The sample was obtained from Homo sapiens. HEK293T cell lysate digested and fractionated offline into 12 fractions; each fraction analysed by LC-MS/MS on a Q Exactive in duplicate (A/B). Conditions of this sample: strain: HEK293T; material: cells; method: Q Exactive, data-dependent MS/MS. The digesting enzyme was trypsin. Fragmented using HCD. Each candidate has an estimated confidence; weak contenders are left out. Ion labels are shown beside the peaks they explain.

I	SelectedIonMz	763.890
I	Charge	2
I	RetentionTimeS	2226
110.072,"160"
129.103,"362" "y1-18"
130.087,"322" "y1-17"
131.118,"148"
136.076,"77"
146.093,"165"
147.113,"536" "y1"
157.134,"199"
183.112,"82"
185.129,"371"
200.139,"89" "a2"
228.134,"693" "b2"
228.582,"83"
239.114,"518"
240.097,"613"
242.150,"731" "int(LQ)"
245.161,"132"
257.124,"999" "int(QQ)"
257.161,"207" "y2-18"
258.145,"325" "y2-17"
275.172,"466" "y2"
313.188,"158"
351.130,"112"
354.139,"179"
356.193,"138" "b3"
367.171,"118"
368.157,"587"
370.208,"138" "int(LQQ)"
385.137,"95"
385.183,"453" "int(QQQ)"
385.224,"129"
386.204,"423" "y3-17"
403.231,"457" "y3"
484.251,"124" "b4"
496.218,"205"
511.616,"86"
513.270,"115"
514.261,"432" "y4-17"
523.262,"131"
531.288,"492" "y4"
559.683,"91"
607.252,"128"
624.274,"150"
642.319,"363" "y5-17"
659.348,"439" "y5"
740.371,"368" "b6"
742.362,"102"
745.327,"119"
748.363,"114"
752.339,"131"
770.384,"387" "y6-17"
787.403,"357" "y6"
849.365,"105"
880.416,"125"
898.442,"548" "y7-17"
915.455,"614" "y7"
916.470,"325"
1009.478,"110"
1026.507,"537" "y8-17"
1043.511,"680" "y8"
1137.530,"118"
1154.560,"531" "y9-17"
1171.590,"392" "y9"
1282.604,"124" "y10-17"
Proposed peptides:
* [Carbamyl]-ALQQQQQQQQQK (99%)
Modifications: carbamylation on the N-terminus | Chemical formula: C61H103N23O23 | Calculated mass: 1525.7597 Da | Bond coverage: 10 of 11 | Taxon: Homo sapiens | Observed mass: 1525.765 Da | Order not fixed by the main ion series: A1-L2